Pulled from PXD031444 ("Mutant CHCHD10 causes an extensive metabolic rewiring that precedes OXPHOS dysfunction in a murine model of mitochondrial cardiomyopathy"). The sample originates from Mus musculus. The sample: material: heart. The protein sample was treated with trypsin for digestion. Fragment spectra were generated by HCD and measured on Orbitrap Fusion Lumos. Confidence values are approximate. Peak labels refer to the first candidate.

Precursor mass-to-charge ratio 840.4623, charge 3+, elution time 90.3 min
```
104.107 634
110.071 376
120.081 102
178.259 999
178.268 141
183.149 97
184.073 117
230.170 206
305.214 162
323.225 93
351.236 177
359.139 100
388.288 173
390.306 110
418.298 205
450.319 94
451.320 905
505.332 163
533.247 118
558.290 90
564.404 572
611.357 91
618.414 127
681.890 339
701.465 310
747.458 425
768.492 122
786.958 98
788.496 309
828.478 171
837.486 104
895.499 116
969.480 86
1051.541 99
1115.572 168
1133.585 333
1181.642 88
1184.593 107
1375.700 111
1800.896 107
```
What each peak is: 451.320 = y1 | 564.404 = y2 | 701.465 = y3 | 351.236 = y3^2+ | 788.496 = y4 | 1051.541 = y16^2+ | 418.298 = b1 | 505.332 = b2 | 618.414 = b3 | 747.458 = b4 | 1133.585 = b8 | 1375.700 = b10 | 1115.572 = b8-H2O | 1800.896 = b14-H2O | 969.480 = b15-H2O^2+ | 390.306 = a1 | 110.071 = imm H | 305.214 = tag ion
Shortlist:
1. (tmtpro)-ISIEMN(-nh3)GTLEDQLSHLK(tmtpro), 0.70
Neutral mass: 2518.365 Da